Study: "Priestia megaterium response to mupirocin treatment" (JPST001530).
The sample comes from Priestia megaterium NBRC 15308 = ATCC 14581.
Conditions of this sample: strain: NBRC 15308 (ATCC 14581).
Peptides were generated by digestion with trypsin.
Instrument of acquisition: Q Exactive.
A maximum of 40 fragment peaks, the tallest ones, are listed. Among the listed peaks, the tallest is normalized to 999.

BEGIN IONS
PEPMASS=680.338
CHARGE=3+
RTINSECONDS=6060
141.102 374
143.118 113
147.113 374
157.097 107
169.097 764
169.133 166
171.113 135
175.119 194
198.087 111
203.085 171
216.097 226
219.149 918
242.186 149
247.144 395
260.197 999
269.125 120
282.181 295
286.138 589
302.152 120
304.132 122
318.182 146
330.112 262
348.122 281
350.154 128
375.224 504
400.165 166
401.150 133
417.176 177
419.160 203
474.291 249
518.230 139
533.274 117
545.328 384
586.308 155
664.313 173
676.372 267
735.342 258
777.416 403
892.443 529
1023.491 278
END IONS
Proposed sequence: FVASQMAPAIMDTMAVDLK [99%]
Modified residues: none
Chemical formula: C89H147N21O27S3
Calculated mass: 2037.9937 Da
Matched intensity: 87%
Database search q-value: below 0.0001
Protein: DNA topoisomerase 1 (topA, A0A0B6A6X2)
Position in protein: 378-396
Measured neutral mass: 2037.992 Da
Ion assignments: 141.10 -> internal AP-CO | 143.12 -> internal VA-CO | 147.11 -> y(1) | 169.10 -> internal AP | 171.11 -> internal VA | 198.09 -> internal SQ-H2O | 203.09 -> internal MA | 216.10 -> internal SQ | 219.15 -> a(2) | 242.19 -> y(2)-H2O | 247.14 -> b(2) | 260.20 -> y(2) | 282.18 -> internal PAI | 286.14 -> internal AVD | 302.15 -> internal MAV | 304.13 -> internal TMA | 318.18 -> b(3) | 330.11 -> internal MDT-H2O | 348.12 -> internal MDT | 375.22 -> y(3) | 419.16 -> internal DTMA | 474.29 -> y(4) | 533.27 -> b(5) | 545.33 -> y(5) | 664.31 -> b(6) | 676.37 -> y(6) | 735.34 -> b(7) | 777.42 -> y(7) | 892.44 -> y(8) | 1023.49 -> y(9)